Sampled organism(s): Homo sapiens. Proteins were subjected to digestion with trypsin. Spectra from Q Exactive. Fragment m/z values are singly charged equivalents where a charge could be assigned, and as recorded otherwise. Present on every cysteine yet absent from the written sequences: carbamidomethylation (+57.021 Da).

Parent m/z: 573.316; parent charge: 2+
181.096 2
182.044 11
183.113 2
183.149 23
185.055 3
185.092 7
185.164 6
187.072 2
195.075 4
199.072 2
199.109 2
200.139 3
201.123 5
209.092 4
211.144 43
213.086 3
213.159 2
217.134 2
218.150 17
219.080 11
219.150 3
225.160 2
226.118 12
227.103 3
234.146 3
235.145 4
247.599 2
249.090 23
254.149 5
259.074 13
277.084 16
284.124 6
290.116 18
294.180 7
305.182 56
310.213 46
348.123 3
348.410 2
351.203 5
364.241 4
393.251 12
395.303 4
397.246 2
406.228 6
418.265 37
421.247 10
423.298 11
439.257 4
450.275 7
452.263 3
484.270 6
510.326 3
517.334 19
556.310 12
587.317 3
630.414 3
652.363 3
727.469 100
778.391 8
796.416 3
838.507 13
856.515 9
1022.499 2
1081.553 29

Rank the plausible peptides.
AAM(+15.99)EPIVISAK (confidence 0.99)

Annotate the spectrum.
183.149 int(PI-CO)
185.164 int(IV-CO)
199.109 int(EP-CO)
200.139 y2-H2O
201.123 y2-NH3
209.092 int(EP-H2O)
211.144 int(PI)
213.159 int(IV)
218.150 y2
219.080 int(AM(+15.99))
226.118 b3-CH4SO
227.103 int(EP)
249.090 int(M(+15.99)E-CO)
259.074 int(M(+15.99)E-H2O)
277.084 int(M(+15.99)E)
290.116 b3
305.182 y3
310.213 int(PIV)
348.123 int(AM(+15.99)E)
364.241 y7^2
418.265 y4
423.298 int(PIVI)
439.257 int(EPIV)
510.326 int(PIVIS)
517.334 y5
630.414 y6
727.469 y7
838.507 y8-H2O
856.515 y8

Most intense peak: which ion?
m/z 727.469 corresponds to y7, i.e. the last 7 residues (PIVISAK), charge 1+.

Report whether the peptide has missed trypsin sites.
No missed cleavages.